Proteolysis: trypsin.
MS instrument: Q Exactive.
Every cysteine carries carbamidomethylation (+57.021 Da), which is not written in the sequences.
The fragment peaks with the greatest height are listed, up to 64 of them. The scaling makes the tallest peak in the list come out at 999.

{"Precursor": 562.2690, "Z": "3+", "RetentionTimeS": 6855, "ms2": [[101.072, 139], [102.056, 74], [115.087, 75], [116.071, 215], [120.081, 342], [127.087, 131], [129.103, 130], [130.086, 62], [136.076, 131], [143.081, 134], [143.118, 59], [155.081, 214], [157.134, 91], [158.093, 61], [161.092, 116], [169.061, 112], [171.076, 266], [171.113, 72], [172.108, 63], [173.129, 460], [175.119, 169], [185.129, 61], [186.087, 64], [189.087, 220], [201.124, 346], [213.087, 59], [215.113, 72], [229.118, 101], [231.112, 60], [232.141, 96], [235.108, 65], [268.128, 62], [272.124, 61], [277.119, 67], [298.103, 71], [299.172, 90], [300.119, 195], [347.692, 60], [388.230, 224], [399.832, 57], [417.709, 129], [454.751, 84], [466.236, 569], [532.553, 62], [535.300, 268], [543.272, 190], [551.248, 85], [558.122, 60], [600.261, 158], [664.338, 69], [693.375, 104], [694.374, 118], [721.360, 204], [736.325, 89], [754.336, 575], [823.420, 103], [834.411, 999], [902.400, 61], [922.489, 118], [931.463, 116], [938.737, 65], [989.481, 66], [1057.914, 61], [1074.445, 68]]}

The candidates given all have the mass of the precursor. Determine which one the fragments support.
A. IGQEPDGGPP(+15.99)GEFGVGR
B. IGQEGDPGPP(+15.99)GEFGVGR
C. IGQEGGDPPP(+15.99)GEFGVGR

Best fit: B
Counting the matched b and y ions gives 13 for A, 15 for B and 13 for C.

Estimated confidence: strong, 90%
Ion assignments: Imm-Q 101.072, Imm-E 102.056, Imm-F 120.081, int PG-CO 127.087, int P(+15.99)G-CO 143.081, a2 143.118, int PG 155.081, y1-NH3 158.093, int P(+15.99)G 171.076, b2 171.113, y1 175.119, int GQ 186.087, int DP 213.087, y2-NH3 215.113, y2 232.141, int GPP(+15.99) 268.128, int EF 277.119, b3 299.172, int P(+15.99)GE 300.119, y4 388.230, y8++ 417.709, y9++ 466.236, y5 535.300, y11++ 543.272, int PGPP(+15.99)GE 551.248, b6 600.261, y6 664.338, y7 721.360, b8-H2O 736.325, b8 754.336, y8 834.411, y9 931.463